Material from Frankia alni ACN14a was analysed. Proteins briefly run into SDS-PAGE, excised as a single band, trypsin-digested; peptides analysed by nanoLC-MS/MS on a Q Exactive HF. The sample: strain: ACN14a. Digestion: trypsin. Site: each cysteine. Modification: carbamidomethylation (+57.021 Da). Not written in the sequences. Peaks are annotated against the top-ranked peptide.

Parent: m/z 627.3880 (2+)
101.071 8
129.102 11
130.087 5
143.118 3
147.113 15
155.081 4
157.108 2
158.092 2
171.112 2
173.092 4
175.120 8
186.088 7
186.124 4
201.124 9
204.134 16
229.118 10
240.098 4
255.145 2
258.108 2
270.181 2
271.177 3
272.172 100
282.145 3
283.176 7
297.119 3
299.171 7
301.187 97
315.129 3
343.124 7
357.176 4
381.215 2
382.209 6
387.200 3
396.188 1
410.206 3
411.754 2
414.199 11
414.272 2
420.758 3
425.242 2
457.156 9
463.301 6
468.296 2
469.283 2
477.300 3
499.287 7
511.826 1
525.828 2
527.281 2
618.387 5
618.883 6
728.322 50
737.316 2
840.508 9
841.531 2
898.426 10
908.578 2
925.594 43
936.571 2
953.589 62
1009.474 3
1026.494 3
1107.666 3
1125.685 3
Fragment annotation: 147.113 -> y1, 204.134 -> y2, 301.187 -> y3, 414.272 -> y4, 840.508 -> b9, 420.758 -> b9++, 953.589 -> b10, 477.300 -> b10++, 525.828 -> b11++, 1107.666 -> b12, 129.102 -> y1-H2O, 130.087 -> y1-NH3, 186.124 -> y2-H2O, 283.176 -> y3-H2O, 411.754 -> b9-H2O++, 936.571 -> b10-NH3, 468.296 -> b10-H2O++, 925.594 -> a10, 618.387 -> precursor-H2O++, 618.883 -> precursor-NH3++
Sequences that fit: {"RKGLLGGTGLPGK": "strong"}
PTMs: none | Chemical formula: C55H100N18O15 | Calculated monoisotopic mass: 1252.7616 Da | Backbone bonds with an ion: 4 of 12 | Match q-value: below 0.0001 | Organism: Frankia alni | Measured neutral mass: 1252.761 Da | Order not shown by the fragments: R1-G9
Likely co-fragmented peptide: VEQGIPEDDPR [z=2] - 175.120 -> y1, 229.118 -> b2, 272.172 -> y2, 357.176 -> b3, 387.200 -> y3, 414.199 -> b4, 527.281 -> b5, 728.322 -> y6, 898.426 -> y8, 1026.494 -> y9